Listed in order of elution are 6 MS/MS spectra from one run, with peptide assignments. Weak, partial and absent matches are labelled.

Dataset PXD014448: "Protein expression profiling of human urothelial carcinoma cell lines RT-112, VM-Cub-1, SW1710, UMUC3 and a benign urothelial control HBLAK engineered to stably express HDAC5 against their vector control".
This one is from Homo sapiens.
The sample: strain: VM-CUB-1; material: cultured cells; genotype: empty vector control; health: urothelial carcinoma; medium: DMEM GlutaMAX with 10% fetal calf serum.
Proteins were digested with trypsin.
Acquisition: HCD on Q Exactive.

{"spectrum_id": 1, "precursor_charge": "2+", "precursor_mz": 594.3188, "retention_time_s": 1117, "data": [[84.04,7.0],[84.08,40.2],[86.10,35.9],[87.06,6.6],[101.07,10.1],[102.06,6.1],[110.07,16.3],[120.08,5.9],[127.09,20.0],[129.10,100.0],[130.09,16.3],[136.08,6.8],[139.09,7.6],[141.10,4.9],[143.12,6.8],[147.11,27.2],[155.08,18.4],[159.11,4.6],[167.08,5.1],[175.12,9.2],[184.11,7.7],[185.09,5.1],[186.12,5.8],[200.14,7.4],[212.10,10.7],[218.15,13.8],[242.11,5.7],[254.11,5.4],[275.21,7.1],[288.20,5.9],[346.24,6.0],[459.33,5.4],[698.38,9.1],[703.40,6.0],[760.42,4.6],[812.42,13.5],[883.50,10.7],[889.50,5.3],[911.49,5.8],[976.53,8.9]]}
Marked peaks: [(147.11, "y1"), (218.15, "y2"), (346.24, "y3"), (459.33, "y4"), (703.40, "y6"), (889.50, "y8"), (976.53, "y9"), (212.10, "b2"), (129.10, "y1-H2O"), (130.09, "y1-NH3"), (200.14, "y2-H2O"), (87.06, "a1"), (184.11, "a2"), (84.04, "immonium E-H2O"), (84.08, "immonium K-NH3"), (86.10, "immonium L/I"), (102.06, "immonium E")]
Peptide call: [Carbamidomethyl]-GPSSVEDIKAK - likely

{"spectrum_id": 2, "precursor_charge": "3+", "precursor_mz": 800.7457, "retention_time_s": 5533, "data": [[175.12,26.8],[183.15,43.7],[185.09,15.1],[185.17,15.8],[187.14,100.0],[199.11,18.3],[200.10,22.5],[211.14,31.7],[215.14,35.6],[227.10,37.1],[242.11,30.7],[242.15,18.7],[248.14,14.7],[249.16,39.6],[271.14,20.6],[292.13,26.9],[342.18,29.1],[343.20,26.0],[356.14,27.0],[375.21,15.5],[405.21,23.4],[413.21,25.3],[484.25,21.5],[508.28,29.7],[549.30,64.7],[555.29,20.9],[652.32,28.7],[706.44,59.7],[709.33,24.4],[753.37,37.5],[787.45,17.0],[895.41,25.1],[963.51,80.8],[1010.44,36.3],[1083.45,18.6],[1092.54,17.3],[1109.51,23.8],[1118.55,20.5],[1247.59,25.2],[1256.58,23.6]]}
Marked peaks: [(175.12, "y1"), (787.45, "y6"), (1118.55, "y9"), (1247.59, "y10"), (405.21, "b3"), (249.16, "a2")]
Peptide call: LYQLLTQYKESEDAELLWR picked at isotope +2 - possible; LYQLLTQ[Deamidated]YKESEDAELLWR picked at isotope +1 - unlikely

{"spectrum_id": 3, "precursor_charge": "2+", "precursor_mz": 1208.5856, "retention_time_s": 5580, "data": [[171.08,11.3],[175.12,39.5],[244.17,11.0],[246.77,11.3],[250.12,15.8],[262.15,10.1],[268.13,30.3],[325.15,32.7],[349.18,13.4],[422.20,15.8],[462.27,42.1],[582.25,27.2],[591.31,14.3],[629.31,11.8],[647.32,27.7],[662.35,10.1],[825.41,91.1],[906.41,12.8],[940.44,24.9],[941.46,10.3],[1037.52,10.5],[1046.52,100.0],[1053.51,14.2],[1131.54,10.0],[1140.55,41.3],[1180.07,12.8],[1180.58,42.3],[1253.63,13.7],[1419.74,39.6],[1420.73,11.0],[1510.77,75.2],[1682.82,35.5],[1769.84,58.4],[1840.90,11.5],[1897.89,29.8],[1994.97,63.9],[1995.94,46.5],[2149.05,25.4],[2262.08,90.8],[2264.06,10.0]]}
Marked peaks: [(175.12, "y1"), (262.15, "y2"), (349.18, "y3"), (462.27, "y4"), (591.31, "y5"), (662.35, "y6"), (825.41, "y7"), (940.44, "y8"), (1053.51, "y9"), (1140.55, "y10"), (1253.63, "y11"), (1510.77, "y14"), (1682.82, "y16"), (1769.84, "y17"), (1840.90, "y18"), (1897.89, "y19"), (1994.97, "y20"), (1046.52, "y21++"), (2149.05, "y22"), (2262.08, "y23"), (1131.54, "y23++"), (1180.07, "y24++"), (268.13, "b3"), (325.15, "b4"), (422.20, "b5"), (647.32, "b8"), (906.41, "b11"), (1037.52, "y21-H2O++"), (250.12, "b3-H2O"), (629.31, "b8-H2O"), (171.08, "P[Oxidation]G internal")]
Peptide call: GPP[Oxidation]GPPGASGDGSLLSLDYAELSSR - likely

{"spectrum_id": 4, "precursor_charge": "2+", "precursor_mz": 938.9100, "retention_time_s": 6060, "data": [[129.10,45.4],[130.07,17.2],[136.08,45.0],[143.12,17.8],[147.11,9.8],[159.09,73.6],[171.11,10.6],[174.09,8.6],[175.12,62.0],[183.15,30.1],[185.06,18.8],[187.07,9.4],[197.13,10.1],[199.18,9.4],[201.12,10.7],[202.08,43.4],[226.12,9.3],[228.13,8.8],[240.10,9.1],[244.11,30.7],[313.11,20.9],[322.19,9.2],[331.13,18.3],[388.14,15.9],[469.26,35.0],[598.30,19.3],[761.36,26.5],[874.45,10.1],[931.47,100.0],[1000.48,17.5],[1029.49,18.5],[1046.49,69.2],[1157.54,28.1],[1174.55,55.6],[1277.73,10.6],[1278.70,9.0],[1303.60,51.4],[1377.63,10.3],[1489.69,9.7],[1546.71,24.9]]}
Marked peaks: [(175.12, "y1"), (322.19, "y2"), (469.26, "y3"), (598.30, "y4"), (761.36, "y5"), (874.45, "y6"), (931.47, "y7"), (1046.49, "y8"), (1174.55, "y9"), (1303.60, "y10"), (1489.69, "y11"), (1546.71, "y12"), (202.08, "b2"), (331.13, "b3"), (388.14, "b4"), (1157.54, "y9-NH3"), (185.06, "b2-NH3"), (313.11, "b3-H2O"), (174.09, "a2"), (143.12, "GL-CO internal"), (171.11, "GL internal"), (187.07, "EG internal"), (244.11, "GW internal"), (136.08, "immonium Y"), (159.09, "immonium W")]
Peptide call: NSEGWEQN[Deamidated]GLYEFFR - confident

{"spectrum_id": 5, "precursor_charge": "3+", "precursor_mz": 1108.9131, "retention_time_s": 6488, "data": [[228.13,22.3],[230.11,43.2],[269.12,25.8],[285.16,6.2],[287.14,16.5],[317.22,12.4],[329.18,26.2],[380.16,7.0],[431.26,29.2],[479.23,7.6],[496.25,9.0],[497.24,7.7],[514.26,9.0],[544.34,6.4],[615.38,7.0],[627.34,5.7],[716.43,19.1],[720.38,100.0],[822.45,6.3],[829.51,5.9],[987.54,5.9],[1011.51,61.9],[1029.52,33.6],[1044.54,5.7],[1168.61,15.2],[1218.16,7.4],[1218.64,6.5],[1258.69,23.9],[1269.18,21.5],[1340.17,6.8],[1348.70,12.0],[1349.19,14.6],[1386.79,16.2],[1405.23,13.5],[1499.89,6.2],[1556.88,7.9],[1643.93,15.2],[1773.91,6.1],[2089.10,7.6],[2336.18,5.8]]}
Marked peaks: [(317.22, "y3"), (431.26, "y4"), (544.34, "y5"), (615.38, "y6"), (716.43, "y7"), (829.51, "y8"), (1258.69, "y12"), (1386.79, "y13"), (1499.89, "y14"), (1556.88, "y15"), (1643.93, "y16"), (1044.54, "y20++"), (1168.61, "y22++"), (1218.16, "y23++"), (1348.70, "y25++"), (1405.23, "y26++"), (287.14, "b3"), (514.26, "b5"), (627.34, "b6"), (1340.17, "y25-NH3++"), (269.12, "b3-H2O"), (496.25, "b5-H2O"), (497.24, "b5-NH3"), (228.13, "QV internal"), (230.11, "QT internal"), (285.16, "ING internal"), (329.18, "TQV internal")]
Peptide call: GQTQVLC[Carbamidomethyl]TVTFDSLESGIKSDQVITAINGIK picked at isotope +2 - confident

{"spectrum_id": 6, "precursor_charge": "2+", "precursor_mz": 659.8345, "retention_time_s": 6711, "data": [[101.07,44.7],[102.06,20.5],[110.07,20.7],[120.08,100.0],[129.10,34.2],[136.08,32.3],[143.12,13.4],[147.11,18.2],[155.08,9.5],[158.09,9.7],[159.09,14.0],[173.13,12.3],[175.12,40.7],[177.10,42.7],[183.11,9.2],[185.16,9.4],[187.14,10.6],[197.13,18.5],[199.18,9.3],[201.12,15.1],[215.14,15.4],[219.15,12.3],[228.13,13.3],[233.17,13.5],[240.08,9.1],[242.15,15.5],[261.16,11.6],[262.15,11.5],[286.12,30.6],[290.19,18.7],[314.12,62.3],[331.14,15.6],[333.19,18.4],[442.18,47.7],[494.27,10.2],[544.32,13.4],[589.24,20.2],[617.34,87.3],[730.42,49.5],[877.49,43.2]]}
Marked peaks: [(175.12, "y1"), (262.15, "y2"), (333.19, "y3"), (617.34, "y6"), (730.42, "y7"), (877.49, "y8"), (331.14, "b3"), (442.18, "b4"), (589.24, "b5"), (158.09, "y1-NH3"), (228.13, "NI internal"), (233.17, "FL-CO internal"), (261.16, "FL internal"), (120.08, "immonium F")]
Peptide call: C[Carbamidomethyl]GLQ[Ammonia-loss]FLGNIASR - likely